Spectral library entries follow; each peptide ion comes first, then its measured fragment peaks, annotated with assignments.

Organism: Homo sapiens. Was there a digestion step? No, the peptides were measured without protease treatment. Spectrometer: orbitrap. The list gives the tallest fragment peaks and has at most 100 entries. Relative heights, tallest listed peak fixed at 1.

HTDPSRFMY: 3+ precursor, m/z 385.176
83.0599: 0.016
84.0448: 0.016
84.0814: 0.142
86.0972: 0.433
91.0546: 0.054
93.0453: 0.018
102.0554: 0.019
104.0534: 0.237 immonium M
110.0718: 1.000 immonium H
112.0871: 0.041 immonium R-NH3
115.0865: 0.031
119.0497: 0.096
120.0813: 0.180 immonium F
123.0443: 0.081
129.1025: 0.213
132.1020: 0.038
136.0759: 0.964 immonium Y
138.0662: 0.047
139.0216: 0.029
145.9823: 0.011
147.0441: 0.064
156.0763: 0.016
165.0549: 0.561
166.0980: 0.019
169.1333: 0.015
182.0818: 0.575 y1
195.0876: 0.039
197.1281: 0.013
203.1178: 0.014
211.1190: 0.047 a2
216.1142: 0.012
220.4867: 0.037
239.1144: 0.163 b2
272.0867: 0.012
273.0291: 0.017
292.1042: 0.081
310.1141: 0.018
310.1766: 0.016
336.1302: 0.064 b3-H2O
338.6626: 0.097 b6-H2O(2+)
341.1924: 0.098 internal PSR
354.1409: 0.194 b3
367.0674: 0.012
398.1985: 0.040
407.2060: 0.065
412.1968: 0.036 b7-H2O(2+)
421.2010: 0.079 b7(2+)
433.7181: 0.060
439.7170: 0.021
447.7441: 0.012
448.7212: 0.026
456.2166: 0.011 internal DPSR
456.7527: 0.021
460.2659: 0.034
463.7199: 0.044
472.7237: 0.016
477.7162: 0.019 b8-H2O(2+)
486.7194: 0.015 b8(2+)
488.2625: 0.073 internal PSRF
505.2901: 0.028
520.7960: 0.019
526.2742: 0.011
531.3013: 0.054
543.3076: 0.015
557.2673: 0.014
567.2460: 0.011
591.3067: 0.205
616.2917: 0.029 y4
619.3009: 0.099 internal PSRFM
676.3413: 0.020
694.3269: 0.235 b6
703.3190: 0.029 y5
704.3400: 0.033
706.3291: 0.020
734.3357: 0.023
747.3821: 0.019
807.3793: 0.051
813.3993: 0.022
835.3702: 0.014
884.4347: 0.102
1153.5071: 0.153 p
Estimated confidence: 99%

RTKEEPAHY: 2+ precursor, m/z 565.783
84.0817: 0.015 immonium K-NH3
110.0717: 0.728 immonium H
112.0876: 0.016 immonium R-NH3
115.0872: 0.015
129.1029: 0.034
136.0762: 0.061 immonium Y
138.0663: 0.054
141.1026: 0.018 internal PA-CO
156.0770: 0.136
157.1082: 0.059
169.0979: 0.016 internal PA
182.0818: 0.023 y1
186.1241: 0.050
204.0493: 0.046
209.1039: 0.037 internal AH
219.7555: 0.012
251.0466: 0.010
273.1349: 0.039
301.1303: 0.122 y2-H2O
306.1574: 0.048 internal PAH
319.1404: 0.619 y2
324.1658: 0.010
355.1406: 0.023
368.2224: 0.018
368.6899: 0.017
386.2521: 0.034 b3
390.1761: 0.038 y3
398.2399: 0.019
400.1614: 0.017
452.2411: 0.033
466.2421: 0.030 b8-H2O(2+)
470.7675: 0.011
480.2728: 0.015
487.2292: 0.124 y4
497.2836: 0.012 b4-H2O
515.2957: 0.085 b4
556.7820: 0.037 p-H2O(2+)
598.2621: 0.025 y5-H2O
616.3486: 0.084
627.3105: 0.021 b5-NH3
644.3378: 0.312 b5
736.3771: 0.059
741.3910: 0.063 b6
758.4133: 0.015
767.4084: 0.043
777.4626: 0.128
781.3858: 0.060
784.4299: 0.533 a7
793.3917: 0.013
794.3984: 0.035
812.4277: 0.657 b7
876.4667: 0.037
878.4422: 0.015
904.4634: 0.133
916.5105: 0.067
921.4919: 1.000 a8
932.4678: 0.096 b8-NH3
941.5149: 0.069
949.4795: 0.904 b8
958.5354: 0.601
967.4963: 0.313
1084.5569: 0.047
1113.5403: 0.066
1130.5609: 0.976 p
Estimated confidence: 99%